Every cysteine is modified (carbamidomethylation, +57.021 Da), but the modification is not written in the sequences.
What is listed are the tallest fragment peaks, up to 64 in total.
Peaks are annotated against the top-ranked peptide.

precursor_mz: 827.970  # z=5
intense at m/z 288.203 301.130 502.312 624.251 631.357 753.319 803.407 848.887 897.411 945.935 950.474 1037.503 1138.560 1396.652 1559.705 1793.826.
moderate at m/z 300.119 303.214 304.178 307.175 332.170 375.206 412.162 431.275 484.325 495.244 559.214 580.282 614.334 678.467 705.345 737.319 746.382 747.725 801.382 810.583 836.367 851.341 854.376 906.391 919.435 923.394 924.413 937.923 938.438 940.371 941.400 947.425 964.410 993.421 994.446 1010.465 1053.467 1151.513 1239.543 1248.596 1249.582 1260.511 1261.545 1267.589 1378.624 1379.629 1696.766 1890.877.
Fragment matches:
303.214 y2
431.275 y3
502.312 y4
631.357 y5
746.382 y6
803.407 y7
950.474 y8
1037.503 y9
1138.560 y10
1267.589 y11
1396.652 y12
1559.705 y13
1696.766 y14
848.887 y14++
1793.826 y15
897.411 y15++
1890.877 y16
945.935 y16++
1261.545 y22++
375.206 b3
614.334 y5-NH3
307.175 y5-H2O++
1249.582 y11-H2O
1378.624 y12-H2O
1379.629 y12-NH3
994.446 y17-H2O++
301.130 int. HY
559.214 int. HYEE
ID: FQVSVINENHESSAAADDNTDPPHYEETSFGDEAQKR picked at isotope +1 (speculative) or FQVSVINEN[Deamidated]HESSAAADDNTDPPHYEETSFGDEAQKR (speculative) or FQVSVIN[Deamidated]ENHESSAAADDNTDPPHYEETSFGDEAQKR (speculative)
Protein: Solute carrier family 12 member 1 (SLC12A1, Q13621) | Neutral mass: 4134.814 Da (M+1 peak)

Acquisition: The sample is from Homo sapiens. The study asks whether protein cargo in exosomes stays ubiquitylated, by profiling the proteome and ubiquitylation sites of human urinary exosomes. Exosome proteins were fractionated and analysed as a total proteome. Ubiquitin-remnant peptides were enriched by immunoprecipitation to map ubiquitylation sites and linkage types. The sample: material: urinary exosomes. Cleavage enzyme: trypsin. Method used for fragmentation: HCD.